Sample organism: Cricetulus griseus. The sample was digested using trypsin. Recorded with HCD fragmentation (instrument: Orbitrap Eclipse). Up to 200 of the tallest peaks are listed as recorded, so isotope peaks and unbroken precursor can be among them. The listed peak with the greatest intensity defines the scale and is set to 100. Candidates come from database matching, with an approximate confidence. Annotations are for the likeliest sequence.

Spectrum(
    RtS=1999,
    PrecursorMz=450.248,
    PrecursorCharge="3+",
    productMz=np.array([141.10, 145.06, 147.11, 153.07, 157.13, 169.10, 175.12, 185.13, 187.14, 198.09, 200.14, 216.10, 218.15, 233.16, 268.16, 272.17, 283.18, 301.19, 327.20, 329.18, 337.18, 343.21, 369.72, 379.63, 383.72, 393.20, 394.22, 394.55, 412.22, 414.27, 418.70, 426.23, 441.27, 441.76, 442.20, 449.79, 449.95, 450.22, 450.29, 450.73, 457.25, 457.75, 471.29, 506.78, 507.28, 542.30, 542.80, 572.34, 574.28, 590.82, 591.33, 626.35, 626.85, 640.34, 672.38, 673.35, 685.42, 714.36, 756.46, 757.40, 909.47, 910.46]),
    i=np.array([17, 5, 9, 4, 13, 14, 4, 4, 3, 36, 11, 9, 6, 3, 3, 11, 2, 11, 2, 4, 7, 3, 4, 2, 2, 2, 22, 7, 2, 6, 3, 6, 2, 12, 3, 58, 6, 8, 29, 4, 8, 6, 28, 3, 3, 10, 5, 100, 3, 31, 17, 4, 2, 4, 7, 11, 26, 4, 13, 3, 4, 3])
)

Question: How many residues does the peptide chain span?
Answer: Peptide length = 13 residues.

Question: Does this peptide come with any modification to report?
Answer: Nope.

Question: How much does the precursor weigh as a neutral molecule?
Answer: Taking the proton mass 1.00728 off the m/z and then multiplying by 3 gives 1347.722 Da.

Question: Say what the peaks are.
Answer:
ion	m/z
y1	175.12
y2	272.17
y8^2	457.25
y9^2	506.78
y10^2	542.30
y11^2	590.82
y11^3	394.22
y12^2	626.35
b2	169.10
b4	337.18
a2	141.10
internal-PAV	268.16
y11^3 M+1	394.55
y8^2 M+1	457.75
y9^2 M+1	507.28
y10^2 M+1	542.80
y11^2 M+1	591.33
y12^2 M+1	626.85

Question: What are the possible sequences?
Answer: PAPAVPTGTREPR
Estimated probability: 99%
Next best: none close